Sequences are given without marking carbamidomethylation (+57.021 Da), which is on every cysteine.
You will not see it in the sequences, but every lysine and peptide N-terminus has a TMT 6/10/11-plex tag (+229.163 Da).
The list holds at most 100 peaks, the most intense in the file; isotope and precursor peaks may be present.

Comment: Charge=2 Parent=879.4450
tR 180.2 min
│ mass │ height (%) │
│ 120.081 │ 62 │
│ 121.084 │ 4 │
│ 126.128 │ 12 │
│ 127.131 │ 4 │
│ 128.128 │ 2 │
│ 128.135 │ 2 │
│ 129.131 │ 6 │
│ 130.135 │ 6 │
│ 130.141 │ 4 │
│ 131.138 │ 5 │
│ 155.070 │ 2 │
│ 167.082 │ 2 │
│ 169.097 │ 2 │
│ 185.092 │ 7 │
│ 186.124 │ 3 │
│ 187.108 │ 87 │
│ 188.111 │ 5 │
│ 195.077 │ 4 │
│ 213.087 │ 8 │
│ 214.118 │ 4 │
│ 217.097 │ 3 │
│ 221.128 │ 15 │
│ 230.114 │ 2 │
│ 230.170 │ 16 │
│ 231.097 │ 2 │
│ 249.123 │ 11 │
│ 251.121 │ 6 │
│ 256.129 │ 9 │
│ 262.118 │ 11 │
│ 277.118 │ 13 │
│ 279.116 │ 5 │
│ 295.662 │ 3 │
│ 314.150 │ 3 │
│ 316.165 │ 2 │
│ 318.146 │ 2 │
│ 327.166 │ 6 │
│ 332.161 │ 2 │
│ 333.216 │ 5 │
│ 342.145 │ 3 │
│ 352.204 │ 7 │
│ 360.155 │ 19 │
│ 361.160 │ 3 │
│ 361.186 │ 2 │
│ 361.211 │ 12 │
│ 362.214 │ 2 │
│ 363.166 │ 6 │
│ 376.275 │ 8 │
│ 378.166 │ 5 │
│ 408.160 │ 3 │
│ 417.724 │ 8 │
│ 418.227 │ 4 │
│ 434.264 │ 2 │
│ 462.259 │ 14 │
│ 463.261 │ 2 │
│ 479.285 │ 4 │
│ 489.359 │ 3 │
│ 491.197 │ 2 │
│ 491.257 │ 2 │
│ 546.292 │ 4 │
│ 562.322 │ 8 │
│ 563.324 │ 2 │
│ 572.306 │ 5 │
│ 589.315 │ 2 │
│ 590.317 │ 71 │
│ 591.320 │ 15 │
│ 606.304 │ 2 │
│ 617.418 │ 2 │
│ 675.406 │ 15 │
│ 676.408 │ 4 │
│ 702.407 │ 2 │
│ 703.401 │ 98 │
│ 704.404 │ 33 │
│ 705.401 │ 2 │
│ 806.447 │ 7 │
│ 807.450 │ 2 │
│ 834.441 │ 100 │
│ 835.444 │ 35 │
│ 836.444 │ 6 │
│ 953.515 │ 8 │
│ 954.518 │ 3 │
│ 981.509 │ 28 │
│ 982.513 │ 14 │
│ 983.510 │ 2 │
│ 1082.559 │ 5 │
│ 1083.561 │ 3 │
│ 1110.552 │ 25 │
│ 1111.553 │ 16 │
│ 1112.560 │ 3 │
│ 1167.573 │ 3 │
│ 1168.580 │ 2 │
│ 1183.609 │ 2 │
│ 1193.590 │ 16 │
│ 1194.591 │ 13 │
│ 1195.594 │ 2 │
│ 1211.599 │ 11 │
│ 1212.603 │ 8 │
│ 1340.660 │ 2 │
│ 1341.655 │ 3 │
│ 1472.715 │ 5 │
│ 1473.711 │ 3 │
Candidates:
  MTQIMFETFNVPA (very strong)
Modified residues: only the fixed ones
Precursor error: +1.3 ppm
Share of listed intensity explained: 90%
Bonds covered: 10 of 12
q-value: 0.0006
Order taken from the database: F9-N10, P12-A13
Peak labels: 120.08 is imm. F, 121.08 is imm. F 13C, 126.13 is reporter, 127.13 is reporter, 128.13 is reporter, 128.14 is reporter, 129.13 is reporter, 130.14 is reporter, 130.14 is reporter, 131.14 is reporter, 169.10 is y2-H2O, 186.12 is internal NV-CO, 187.11 is y2, 188.11 is y2 13C, 213.09 is internal ET-H2O, 214.12 is internal NV, 221.13 is internal TF-CO, 230.11 is internal TQ, 230.17 is whole tag, 231.10 is internal ET, 249.12 is internal TF, 251.12 is internal MF-CO, 262.12 is internal FN, 277.12 is internal FE, 279.12 is internal MF, 333.22 is a1, 360.16 is internal FET-H2O, 361.16 is internal FET-H2O 13C, 361.19 is internal FNV, 361.21 is b1, 362.21 is b1 13C, 363.17 is internal TFN, 378.17 is internal FET, 408.16 is internal MFE, 434.26 is a2, 462.26 is b2, 463.26 is b2 13C, 562.32 is a3, 563.32 is a3 13C, 572.31 is b3-H2O, 590.32 is b3, 591.32 is b3 13C, 675.41 is a4, 676.41 is a4 13C, 703.40 is b4, 704.40 is b4 13C, 705.40 is b4 13C2, 806.45 is a5, 807.45 is a5 13C, 834.44 is b5, 835.44 is b5 13C, 836.44 is b5 13C2, 953.52 is a6, 954.52 is a6 13C, 981.51 is b6, 982.51 is b6 13C, 983.51 is b6 13C2, 1082.56 is a7, 1083.56 is a7 13C, 1110.55 is b7, 1111.55 is b7 13C, 1112.56 is b7 13C2, 1183.61 is a8, 1193.59 is b8-H2O, 1194.59 is b8-H2O 13C, 1195.59 is b8-H2O 13C2, 1211.60 is b8, 1212.60 is b8 13C, 1340.66 is b9-H2O, 1341.66 is b9-H2O 13C, 1472.72 is b10, 1473.71 is b10 13C

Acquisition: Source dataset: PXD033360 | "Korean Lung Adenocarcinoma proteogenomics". This sample is of Homo sapiens origin. Experimental condition: material: lung tissue; clinical group: never-smoker lung adenocarcinoma without EGFR or ALK alteration; extract: tryptic peptides, high-pH reversed-phase fraction, global proteome; fraction: 16. Digestion: trypsin. The mass spectrometer used was Q Exactive, with HCD as the fragmentation method.